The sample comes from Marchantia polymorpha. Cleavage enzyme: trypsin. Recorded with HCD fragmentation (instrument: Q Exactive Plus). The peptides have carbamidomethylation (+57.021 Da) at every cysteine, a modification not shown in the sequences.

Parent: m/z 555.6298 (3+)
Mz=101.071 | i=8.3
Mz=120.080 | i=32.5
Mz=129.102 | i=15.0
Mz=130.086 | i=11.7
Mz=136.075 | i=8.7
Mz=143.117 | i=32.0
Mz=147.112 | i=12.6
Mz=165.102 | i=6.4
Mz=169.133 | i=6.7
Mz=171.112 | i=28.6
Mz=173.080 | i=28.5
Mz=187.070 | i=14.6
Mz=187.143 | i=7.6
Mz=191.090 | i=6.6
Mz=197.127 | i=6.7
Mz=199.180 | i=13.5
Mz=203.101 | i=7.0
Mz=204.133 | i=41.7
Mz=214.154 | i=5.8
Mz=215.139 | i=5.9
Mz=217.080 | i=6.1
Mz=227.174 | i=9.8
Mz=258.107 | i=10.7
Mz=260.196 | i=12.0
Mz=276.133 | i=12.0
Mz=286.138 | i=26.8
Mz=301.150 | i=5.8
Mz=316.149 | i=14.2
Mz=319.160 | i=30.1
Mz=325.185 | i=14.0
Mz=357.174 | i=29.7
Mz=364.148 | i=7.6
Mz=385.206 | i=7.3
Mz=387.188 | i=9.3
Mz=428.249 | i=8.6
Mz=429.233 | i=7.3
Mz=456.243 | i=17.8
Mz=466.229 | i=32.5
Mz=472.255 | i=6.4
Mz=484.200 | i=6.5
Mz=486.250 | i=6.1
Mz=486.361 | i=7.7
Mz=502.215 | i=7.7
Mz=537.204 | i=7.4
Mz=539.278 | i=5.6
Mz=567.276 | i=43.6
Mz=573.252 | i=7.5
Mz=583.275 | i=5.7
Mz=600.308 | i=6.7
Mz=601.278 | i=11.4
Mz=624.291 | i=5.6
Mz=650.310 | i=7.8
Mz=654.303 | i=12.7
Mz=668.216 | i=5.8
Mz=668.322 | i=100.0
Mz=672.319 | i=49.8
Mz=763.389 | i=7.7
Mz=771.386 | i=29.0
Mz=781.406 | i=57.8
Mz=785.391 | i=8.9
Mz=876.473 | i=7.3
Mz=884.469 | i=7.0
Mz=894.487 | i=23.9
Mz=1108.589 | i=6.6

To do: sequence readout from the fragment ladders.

Precursor m/z = 555.6298, charge = 3+, neutral mass = 1663.868 Da.

The y series is read from the C-terminus and starts from water plus a proton (19.018):
y1 147.112: +128.094 = K
y2 204.133: +57.021 = G
y3 319.160: +115.027 = D
y4 466.229: +147.069 = F
y5 567.276: +101.047 = T
y6 668.322: +101.046 = T
y7 781.406: +113.084 = L/I
y8 894.487: +113.081 = L/I
y10 1108.589: +214.102 = a gap that could be D + V
From the last y ion up to MH+: 556.29 = an unresolved gap

b series (read from the N-terminus; start 1.007, a proton):
b2 171.112: +170.105 = a gap that could be A + V, or G + L/I
b3 286.138: +115.026 = D
b4 357.174: +71.036 = A
b5 456.243: +99.069 = V
b7 672.319: +216.076 = a gap that could be D + T, or E + S
b8 771.386: +99.067 = V
b9 884.469: +113.083 = L/I

b 456.243 plus y 1108.589 differs from the neutral mass plus two protons by 101.05 = T
b 672.319 plus y 1108.589 differs from the neutral mass plus two protons by 115.03 = D

Result: <gap 170.105>DAVTDVLLTTFDGK, incomplete where a mass is shown. I and L are not distinguished.

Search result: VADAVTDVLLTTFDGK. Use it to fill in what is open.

170.105: VA, 170.106 by calculation
Peptide mass: 1663.867 Da (calculated).

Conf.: firm
Fragment annotation: 120.080 Imm-F, 129.102 y1-H2O, 130.086 y1-NH3, 143.117 a2, 147.112 y1, 171.112 b2, 187.070 AD internal, 187.143 LT-CO internal, 197.127 LT-H2O internal, 199.180 LL-CO internal, 203.101 TT internal, 204.133 y2, 215.139 LT internal, 217.080 TD internal, 227.174 LL internal, 258.107 ADA internal, 286.138 b3, 301.150 y3-H2O, 316.149 VTD internal, 319.160 y3, 357.174 b4, 364.148 TFD internal, 387.188 DAVT internal, 428.249 a5, 429.233 TDVL internal, 456.243 b5, 466.229 y4, 539.278 b6-H2O, 567.276 y5, 650.310 y6-H2O, 654.303 b7-H2O, 668.322 y6, 672.319 b7, 763.389 y7-H2O, 771.386 b8, 781.406 y7, 876.473 y8-H2O, 884.469 b9, 894.487 y8, 1108.589 y10